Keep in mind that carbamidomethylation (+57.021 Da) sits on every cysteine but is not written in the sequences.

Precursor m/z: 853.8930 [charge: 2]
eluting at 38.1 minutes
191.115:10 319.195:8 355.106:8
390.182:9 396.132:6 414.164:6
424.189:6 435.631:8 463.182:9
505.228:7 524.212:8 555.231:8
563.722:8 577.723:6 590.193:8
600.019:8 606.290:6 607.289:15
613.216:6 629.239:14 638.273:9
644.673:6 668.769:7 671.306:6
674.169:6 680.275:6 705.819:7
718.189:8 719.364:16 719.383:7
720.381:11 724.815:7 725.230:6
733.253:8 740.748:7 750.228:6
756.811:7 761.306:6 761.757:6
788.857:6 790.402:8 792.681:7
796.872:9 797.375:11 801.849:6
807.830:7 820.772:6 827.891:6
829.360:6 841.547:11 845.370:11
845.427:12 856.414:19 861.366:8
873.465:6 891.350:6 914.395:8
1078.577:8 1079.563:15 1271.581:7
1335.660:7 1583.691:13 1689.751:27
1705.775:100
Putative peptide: NPCQEPYVLTSENR
Certainty: highly likely
Mods: only the fixed ones
Calculated mass: 1705.7730 Da
Error: -0.9 ppm
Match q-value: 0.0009
Measured neutral mass: 1705.771 Da
Fragment assignments: 719.364 y6 | 629.239 b5 | 797.375 y13++ isotope | 845.370 p-NH3++ | 796.872 y13++ | 355.106 b3-NH3 | 1335.660 y11 | 1271.581 b11-H2O | 505.228 y4 | 606.290 y5

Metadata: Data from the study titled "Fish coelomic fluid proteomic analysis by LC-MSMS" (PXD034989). Enzymatic digestion was performed using trypsin. Spectra were acquired on timsTOF Pro.